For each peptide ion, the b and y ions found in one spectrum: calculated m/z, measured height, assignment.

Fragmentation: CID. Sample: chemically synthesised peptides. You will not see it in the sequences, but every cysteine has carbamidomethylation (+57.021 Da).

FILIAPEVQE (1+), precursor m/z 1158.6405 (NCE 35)
487.328	20	b4
558.365	90	b5
601.283	999	y5
655.418	40	b6
672.320	480	y6
784.460	80	b7
785.404	150	y7
883.529	599	b8
898.488	250	y8
1011.572	639	y9

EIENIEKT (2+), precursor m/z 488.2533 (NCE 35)
243.134	117	b2
245.647	17	y4++
248.160	899	y2
367.190	150	y6++
372.177	50	b3
377.203	999	y3
423.732	50	y7++
428.724	333	b7++
599.304	117	b5
604.330	416	y5
728.346	266	b6
733.373	450	y6
856.441	333	b7

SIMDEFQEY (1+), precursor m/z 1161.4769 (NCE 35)
439.182	30	y3
447.191	20	b4
576.233	60	b5
586.251	70	y4
715.293	20	y5
723.302	100	b6
830.320	30	y6
851.360	260	b7
961.361	110	y7
980.403	999	b8

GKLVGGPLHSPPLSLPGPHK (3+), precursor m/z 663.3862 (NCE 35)
268.153	30	y5++
284.172	10	y2
299.208	90	b3
361.732	10	b8++
368.211	30	y7++
381.224	60	y3
398.276	200	b4
424.753	20	y8++
430.261	110	b9++
438.246	40	y4
455.298	70	b5
473.777	170	b10++
521.806	869	y10++
522.303	669	b11++
535.299	250	y5
565.322	190	y11++
570.830	50	b12++
609.372	60	b7
627.372	190	b13++
633.851	70	y12++
648.383	170	y6
670.888	10	b14++
690.393	20	y13++
722.456	60	b8
727.430	190	b15++
735.415	140	y7
738.920	70	y14++
767.430	180	y15++
775.956	30	b16++
795.941	749	y16++
804.467	40	b17++
845.475	749	y17++
848.499	30	y8
852.993	20	b18++
859.515	160	b9
902.017	999	y18++
921.523	140	b19++
945.552	250	y9
946.547	699	b10
966.065	20	y19++
1042.604	260	y10
1043.600	140	b11
1129.636	110	y11

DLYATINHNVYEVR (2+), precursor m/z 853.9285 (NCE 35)
274.187	120	y2
392.182	90	b3
403.230	60	y3
458.735	10	y7++
463.219	60	b4
515.757	50	y8++
564.266	80	b5
566.293	170	y4
572.299	30	y9++
622.823	180	y10++
652.817	10	b11++
658.341	230	y11++
665.362	100	y5
677.350	20	b6
717.338	20	b12++
739.873	380	y12++
779.405	330	y6
791.393	30	b7
796.415	270	y13++
916.464	440	y7
928.452	200	b8
1030.506	999	y8
1042.495	100	b9
1141.564	170	b10
1143.591	360	y9
1244.638	310	y10
1304.627	90	b11
1315.675	150	y11
1433.670	270	b12
1478.739	20	y12
1532.738	90	b13

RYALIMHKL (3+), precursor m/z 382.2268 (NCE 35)
132.102	30	y1
199.132	40	y3++
252.650	10	b4++
260.197	120	y2
264.652	220	y4++
309.192	20	b5++
320.172	20	b2
321.194	220	y5++
391.209	240	b3
397.256	380	y3
443.242	40	b7++
494.786	20	y8++
504.293	999	b4
507.289	270	b8++
528.296	679	y4
617.377	310	b5
641.380	120	y5
748.417	40	b6

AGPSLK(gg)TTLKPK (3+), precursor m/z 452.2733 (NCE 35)
244.166	32	y2
344.224	64	y6++
372.261	64	y3
426.235	64	b5
465.293	129	y7++
485.345	97	y4
521.835	161	y8++
556.327	32	b10++
565.351	226	y9++
586.392	64	y5
604.854	97	b11++
613.877	999	y10++
642.388	451	y11++
668.373	32	b6
687.440	64	y6

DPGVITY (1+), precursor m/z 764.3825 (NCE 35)
270.108	130	b3
283.129	20	y2
369.177	460	b4
396.213	60	y3
482.261	999	b5
583.309	909	b6
649.356	40	y6